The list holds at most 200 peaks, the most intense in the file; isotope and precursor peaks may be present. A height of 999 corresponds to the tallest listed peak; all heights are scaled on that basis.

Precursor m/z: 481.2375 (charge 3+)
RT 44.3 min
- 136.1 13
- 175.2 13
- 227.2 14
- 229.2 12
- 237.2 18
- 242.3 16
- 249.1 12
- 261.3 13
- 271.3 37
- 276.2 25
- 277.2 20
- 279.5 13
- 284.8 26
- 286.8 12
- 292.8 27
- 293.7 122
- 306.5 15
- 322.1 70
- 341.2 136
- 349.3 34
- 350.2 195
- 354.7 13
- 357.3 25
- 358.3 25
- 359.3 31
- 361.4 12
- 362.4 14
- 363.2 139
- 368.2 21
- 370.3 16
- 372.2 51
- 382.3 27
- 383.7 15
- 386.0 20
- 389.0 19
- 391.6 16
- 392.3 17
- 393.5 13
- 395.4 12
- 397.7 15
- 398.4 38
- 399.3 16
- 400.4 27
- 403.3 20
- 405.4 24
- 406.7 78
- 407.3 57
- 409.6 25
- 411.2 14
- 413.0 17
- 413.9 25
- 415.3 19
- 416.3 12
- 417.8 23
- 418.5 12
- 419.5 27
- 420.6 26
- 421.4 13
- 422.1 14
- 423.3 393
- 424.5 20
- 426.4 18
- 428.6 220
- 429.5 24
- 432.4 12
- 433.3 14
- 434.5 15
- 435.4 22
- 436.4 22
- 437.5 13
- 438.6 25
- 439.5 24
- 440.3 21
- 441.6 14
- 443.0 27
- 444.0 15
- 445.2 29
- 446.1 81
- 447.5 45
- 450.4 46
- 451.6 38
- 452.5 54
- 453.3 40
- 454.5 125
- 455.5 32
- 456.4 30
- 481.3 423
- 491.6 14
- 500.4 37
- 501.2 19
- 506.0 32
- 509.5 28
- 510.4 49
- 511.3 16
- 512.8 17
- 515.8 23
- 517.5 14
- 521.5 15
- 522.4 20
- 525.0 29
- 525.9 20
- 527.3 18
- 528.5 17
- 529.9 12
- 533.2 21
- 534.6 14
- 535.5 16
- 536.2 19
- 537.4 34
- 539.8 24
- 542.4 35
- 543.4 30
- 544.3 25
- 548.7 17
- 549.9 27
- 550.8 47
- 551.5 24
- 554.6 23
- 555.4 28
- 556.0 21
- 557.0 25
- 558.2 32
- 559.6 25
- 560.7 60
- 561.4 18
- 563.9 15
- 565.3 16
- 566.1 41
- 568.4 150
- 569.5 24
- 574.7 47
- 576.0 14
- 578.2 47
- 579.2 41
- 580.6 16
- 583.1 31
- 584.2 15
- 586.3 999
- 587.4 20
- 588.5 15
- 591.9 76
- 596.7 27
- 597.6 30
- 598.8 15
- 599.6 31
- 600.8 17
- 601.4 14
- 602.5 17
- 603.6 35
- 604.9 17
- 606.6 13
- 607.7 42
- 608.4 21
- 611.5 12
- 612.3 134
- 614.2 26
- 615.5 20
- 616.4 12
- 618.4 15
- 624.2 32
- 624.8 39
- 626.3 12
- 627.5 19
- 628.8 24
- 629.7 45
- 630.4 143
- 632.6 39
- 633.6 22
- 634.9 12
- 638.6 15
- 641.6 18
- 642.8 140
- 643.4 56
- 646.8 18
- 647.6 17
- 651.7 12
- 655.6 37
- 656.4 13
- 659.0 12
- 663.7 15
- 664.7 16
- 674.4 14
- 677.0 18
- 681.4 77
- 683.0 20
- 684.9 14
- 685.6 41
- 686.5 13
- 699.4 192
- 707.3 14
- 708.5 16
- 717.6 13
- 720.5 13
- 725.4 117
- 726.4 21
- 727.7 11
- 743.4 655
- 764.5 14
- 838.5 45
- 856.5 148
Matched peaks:
y4++	293.7
y5++	350.2
b7-H2O++	363.2
y3+	423.3
b8++	428.6
y4+	586.3
y4+ isotope	587.4
b6-H2O+	612.3
b6+	630.4
y5+	699.4
b7-H2O+	725.4
b7-H2O+ isotope	726.4
b7+	743.4
b8+	856.5
First choice: IQDDGTLLYTM[Oxidation]R (99%)
Modifications: oxidation on M11 | Chemical formula: C61H100N16O22S | Calculated monoisotopic mass: 1440.6919 Da | Precursor mass error: -0.8 ppm | Explained intensity: 39% | Backbone bonds with an ion: 4 of 11 | Order not fixed by the main ion series: I1-T6, T10-R12

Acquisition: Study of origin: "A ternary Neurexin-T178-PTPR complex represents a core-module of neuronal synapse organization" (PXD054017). The study covers Mus musculus and Rattus norvegicus. Conditions of this sample: material: brain membrane fraction; treatment: affinity purification with anti-GBRA1; method: Orbitrap Elite, CID top10. The protease used was trypsin. Fragments were measured at unit resolution, so match them within 0.5 m/z.